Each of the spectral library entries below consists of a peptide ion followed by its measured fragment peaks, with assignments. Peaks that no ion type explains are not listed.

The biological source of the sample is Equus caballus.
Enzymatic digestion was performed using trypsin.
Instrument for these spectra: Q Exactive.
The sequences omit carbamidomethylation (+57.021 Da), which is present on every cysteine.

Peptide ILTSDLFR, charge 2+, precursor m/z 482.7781
-----
199.18; 100 a2
738.38; 95 y6
435.27; 52 y3
175.12; 38 y1
120.08; 30 imm. F
851.46; 29 y7
637.33; 25 y5
227.18; 23 b2
305.16; 21 y2-NH3
304.11; 20 internal-TSD
158.09; 16 y1-NH3
550.30; 12 y4
286.10; 10 internal-TSD-H2O
316.15; 5 internal-SDL
-----
Conf.: 0.99